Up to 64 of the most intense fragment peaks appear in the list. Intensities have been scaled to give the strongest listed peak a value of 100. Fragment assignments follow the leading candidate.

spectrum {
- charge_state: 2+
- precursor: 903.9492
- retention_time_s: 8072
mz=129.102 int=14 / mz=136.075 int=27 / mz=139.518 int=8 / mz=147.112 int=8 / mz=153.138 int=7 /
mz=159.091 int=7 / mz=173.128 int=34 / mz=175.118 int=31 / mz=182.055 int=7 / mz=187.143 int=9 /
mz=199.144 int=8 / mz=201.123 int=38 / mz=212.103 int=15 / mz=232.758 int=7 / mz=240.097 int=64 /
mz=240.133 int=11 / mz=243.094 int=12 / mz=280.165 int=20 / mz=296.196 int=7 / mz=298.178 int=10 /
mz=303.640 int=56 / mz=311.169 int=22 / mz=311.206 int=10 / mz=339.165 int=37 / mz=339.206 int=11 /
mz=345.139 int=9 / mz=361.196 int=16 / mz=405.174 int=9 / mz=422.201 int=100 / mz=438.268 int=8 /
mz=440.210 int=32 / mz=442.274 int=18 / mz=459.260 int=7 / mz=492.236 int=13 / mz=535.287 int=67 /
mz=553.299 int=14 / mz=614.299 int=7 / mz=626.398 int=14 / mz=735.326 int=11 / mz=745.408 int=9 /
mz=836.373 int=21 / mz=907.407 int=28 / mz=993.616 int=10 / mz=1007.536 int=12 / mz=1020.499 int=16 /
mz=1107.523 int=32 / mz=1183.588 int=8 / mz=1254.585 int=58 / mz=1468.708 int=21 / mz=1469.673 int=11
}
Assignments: y1 +R (175.118), y2 +W (361.196), y3 +M (492.236), y5 +NE (735.326), y6 +T (836.373), y7 +A (907.407), y8 +L (1020.499), y9 +S (1107.523), y10 +F (1254.585), y12 +TI (1468.708), b2 +(+27.99)-NP (240.097), b3 +V (339.165), b4 +T (440.210), b5 +I (553.299), b4-H2O (422.201), b5-H2O (535.287), a2 (212.103), a3 (311.169), VT-CO internal (173.128), VT internal (201.123), PVT-H2O internal (280.165), PVT internal (298.178), TNE internal (345.139), imm W (159.091)
Proposed peptides:
- (+27.99)-NPVTIFSLATNEMWR (90%)
Modifications: formylation on the N-terminus
Monoisotopic mass: 1805.8771 Da
Error: +3.8 ppm
Cleavages seen: 12 of 14
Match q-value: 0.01
Species: Homo sapiens
Observed mass: 1805.884 Da

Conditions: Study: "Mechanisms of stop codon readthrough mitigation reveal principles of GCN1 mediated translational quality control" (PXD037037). Species in the dataset: Caenorhabditis elegans and Homo sapiens. Protease for the digest: trypsin. Acquired on Q Exactive HF with HCD.